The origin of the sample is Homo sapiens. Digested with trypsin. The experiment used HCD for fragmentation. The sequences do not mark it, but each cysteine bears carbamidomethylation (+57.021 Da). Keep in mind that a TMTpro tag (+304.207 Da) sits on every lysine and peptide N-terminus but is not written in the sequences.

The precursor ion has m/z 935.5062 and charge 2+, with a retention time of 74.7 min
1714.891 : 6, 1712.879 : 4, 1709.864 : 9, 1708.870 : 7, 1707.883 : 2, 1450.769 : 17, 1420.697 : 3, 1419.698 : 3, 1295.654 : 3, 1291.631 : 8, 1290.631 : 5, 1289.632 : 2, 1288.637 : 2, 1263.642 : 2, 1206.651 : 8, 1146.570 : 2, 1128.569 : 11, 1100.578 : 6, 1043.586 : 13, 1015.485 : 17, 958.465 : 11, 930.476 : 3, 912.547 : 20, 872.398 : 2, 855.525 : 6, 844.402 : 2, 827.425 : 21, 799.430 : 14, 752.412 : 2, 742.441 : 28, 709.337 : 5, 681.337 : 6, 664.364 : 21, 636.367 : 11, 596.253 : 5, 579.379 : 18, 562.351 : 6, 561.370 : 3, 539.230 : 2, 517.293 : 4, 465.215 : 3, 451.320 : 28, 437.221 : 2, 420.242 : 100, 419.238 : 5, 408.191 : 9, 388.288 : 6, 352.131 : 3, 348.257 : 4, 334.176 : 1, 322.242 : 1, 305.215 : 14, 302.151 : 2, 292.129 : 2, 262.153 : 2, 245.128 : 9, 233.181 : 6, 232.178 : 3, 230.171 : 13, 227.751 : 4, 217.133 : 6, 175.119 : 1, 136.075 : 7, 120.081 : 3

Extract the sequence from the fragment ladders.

Precursor m/z = 935.5062, charge = 2+, neutral mass = 1868.998 Da.

The y series is read from the C-terminus and starts from water plus a proton (19.018):
y1 451.320: +432.302 = K(+304.21)
y2 579.379: +128.059 = Q
y3 742.441: +163.062 = Y
y4 855.525: +113.084 = L/I
y5 912.547: +57.022 = G
y6 1043.586: +131.039 = M
y7 1206.651: +163.065 = Y
y9 1450.769: +244.118 = a gap that may be F + P, or L/I + M (this step gives no order)
Remainder from the last y ion to MH+: 419.24 = D with the terminal +304.21

b-ion series, N-terminus onward, starting at 1.007 (a proton):
b1 420.242: +419.235 = D with the terminal +304.21
b2 517.293: +97.051 = P
b3 664.364: +147.071 = F
b4 827.425: +163.061 = Y
b5 958.465: +131.040 = M
b6 1015.485: +57.020 = G
b7 1128.569: +113.084 = L/I
b8 1291.631: +163.062 = Y
b9 1419.698: +128.067 = Q
The whole peptide (MH+ - H2O) lies 432.30 above the last b ion, matching K(+304.21)

Matched to DPFYMGLYQK, 1868.999 Da calc. Note that the steps do not separate L from I.

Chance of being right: 0.99
Peak identities:
m/z 120.081: immonium F
m/z 136.075: immonium Y
m/z 217.133: internal-PF-CO
m/z 245.128: internal-PF
m/z 292.129: internal-YQ
m/z 302.151: internal-MGL
m/z 305.215: tag ion
m/z 334.176: internal-GLY
m/z 352.131: internal-YMG
m/z 408.191: internal-PFY
m/z 420.242: b1
m/z 451.320: y1
m/z 465.215: internal-YMGL
m/z 517.293: b2
m/z 539.230: internal-PFYM
m/z 561.370: y2-H2O
m/z 562.351: y2-NH3
m/z 579.379: y2
m/z 596.253: internal-PFYMG
m/z 636.367: a3
m/z 664.364: b3
m/z 709.337: internal-PFYMGL
m/z 742.441: y3
m/z 799.430: a4
m/z 827.425: b4
m/z 855.525: y4
m/z 912.547: y5
m/z 930.476: a5
m/z 958.465: b5
m/z 1015.485: b6
m/z 1043.586: y6
m/z 1100.578: a7
m/z 1128.569: b7
m/z 1206.651: y7
m/z 1263.642: a8
m/z 1291.631: b8
m/z 1419.698: b9
m/z 1420.697: b9 isotope
m/z 1450.769: y9